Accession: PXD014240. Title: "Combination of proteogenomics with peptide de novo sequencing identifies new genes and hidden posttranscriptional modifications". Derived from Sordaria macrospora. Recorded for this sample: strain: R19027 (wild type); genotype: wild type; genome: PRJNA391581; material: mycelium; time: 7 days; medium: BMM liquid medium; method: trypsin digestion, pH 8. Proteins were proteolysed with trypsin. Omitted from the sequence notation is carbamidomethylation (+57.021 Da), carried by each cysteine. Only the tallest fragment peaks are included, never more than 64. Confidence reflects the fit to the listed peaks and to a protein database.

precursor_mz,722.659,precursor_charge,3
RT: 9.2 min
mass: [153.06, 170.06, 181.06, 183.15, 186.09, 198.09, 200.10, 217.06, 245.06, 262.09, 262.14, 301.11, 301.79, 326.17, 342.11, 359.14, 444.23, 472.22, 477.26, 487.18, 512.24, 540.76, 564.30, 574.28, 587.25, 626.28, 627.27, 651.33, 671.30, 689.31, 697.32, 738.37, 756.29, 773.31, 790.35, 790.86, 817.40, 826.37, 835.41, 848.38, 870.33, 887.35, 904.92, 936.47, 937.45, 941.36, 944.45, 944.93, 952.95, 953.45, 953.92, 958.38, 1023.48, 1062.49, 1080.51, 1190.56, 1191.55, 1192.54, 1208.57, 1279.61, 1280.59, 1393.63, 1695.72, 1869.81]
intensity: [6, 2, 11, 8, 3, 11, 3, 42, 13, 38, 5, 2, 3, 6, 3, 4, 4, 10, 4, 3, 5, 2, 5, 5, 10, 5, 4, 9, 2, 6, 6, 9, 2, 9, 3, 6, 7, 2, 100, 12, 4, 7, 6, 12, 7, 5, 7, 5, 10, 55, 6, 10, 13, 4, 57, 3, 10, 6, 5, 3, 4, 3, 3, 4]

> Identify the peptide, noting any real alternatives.
1. M(ox)NPIDGENAQGSTPSSSSKDK (prob. 0.99)

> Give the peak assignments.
{"int(NA)": 186.09, "b2-CH4SO": 198.09, "int(AQ)": 200.10, "b2-NH3": 245.06, "b2": 262.09, "y2": 262.14, "int(GEN)": 301.11, "y6 2+": 326.17, "b3-NH3": 342.11, "b3": 359.14, "b4": 472.22, "y4": 477.26, "int(PIDGE)": 512.24, "y11 2+": 540.76, "y5": 564.30, "int(PSSSSK)": 574.28, "b5": 587.25, "int(PIDGEN)": 626.28, "y6": 651.33, "y14 2+": 697.32, "y7": 738.37, "b7-NH3": 756.29, "b7": 773.31, "y16 2+": 790.35, "y8-H2O": 817.40, "y8": 835.41, "b8-NH3": 870.33, "b8": 887.35, "y9": 936.47, "b9-NH3": 941.36, "y19-NH3 2+": 944.45, "y19 2+": 952.95, "b9": 958.38, "y10": 1023.48, "y11-H2O": 1062.49, "y11": 1080.51, "y12-H2O": 1190.56, "y12-NH3": 1191.55, "y12": 1208.57, "y13": 1279.61, "y14": 1393.63}

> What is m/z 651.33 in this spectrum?
At m/z 651.33: y6, corresponding to the last 6 residues (SSSKDK), charge 1+.

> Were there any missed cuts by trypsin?
The number of missed sites is 1: after K19.

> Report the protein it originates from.
Ubiquitin carboxyl-terminal hydrolase (SMACR_06800, A0A8S8ZPZ3), residues 381 to 401.

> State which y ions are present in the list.
y2, y4, y5, y6, y7, y8, y9, y10, y11, y12, y13, y14, y16 and y19.